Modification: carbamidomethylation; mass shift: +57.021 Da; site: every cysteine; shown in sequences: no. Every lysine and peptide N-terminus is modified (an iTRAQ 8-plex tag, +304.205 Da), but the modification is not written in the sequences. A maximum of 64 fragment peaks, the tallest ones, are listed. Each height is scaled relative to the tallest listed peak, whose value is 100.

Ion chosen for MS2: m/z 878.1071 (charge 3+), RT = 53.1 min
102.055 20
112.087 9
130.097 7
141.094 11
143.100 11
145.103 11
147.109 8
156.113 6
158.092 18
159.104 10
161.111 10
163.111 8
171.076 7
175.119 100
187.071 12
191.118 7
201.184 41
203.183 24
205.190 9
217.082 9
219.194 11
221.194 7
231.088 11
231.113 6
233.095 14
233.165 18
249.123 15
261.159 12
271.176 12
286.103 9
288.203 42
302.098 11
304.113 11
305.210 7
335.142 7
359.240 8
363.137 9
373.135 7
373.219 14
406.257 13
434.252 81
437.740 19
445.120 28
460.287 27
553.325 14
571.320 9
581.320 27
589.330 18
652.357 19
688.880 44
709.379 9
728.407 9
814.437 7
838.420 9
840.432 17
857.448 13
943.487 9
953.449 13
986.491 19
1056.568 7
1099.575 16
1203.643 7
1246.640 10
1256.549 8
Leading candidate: EFAGEDTSDLFLEERETALR (prob. 0.99)
Modifications: only the fixed ones
Chemical formula: C107[13C]7H178N29[15N]O41
Precursor error: +0.9 ppm
Fragment matches:
ion	m/z
immonium E	102.055
immonium R-NH3	112.087
y1-NH3	158.092
y1	175.119
internal GE	187.071
internal DT	217.082
internal LF-CO	233.165
internal LF	261.159
y2-NH3	271.176
internal DTS-H2O	286.103
y2	288.203
internal GED	302.098
internal DTS	304.113
tag ion	305.210
y3	359.240
internal AGED	373.135
y6++	373.219
a1	406.257
b1	434.252
y7++	437.740
y4	460.287
a2	553.325
y5-H2O	571.320
b2	581.320
y5	589.330
b3	652.357
y11++	688.880
b4	709.379
y6-NH3	728.407
b5	838.420
y14++	840.432
y7-NH3	857.448
b6	953.449
y8-NH3	986.491
y9-NH3	1099.575
y10-NH3	1246.640
b9	1256.549

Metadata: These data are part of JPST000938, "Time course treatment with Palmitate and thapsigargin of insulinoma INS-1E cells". Species: Rattus rattus. The sample: material: INS-1E insulinoma cells; strain: INS-1E. Proteolysis: trypsin. Run on LTQ Orbitrap Velos, fragmented with HCD.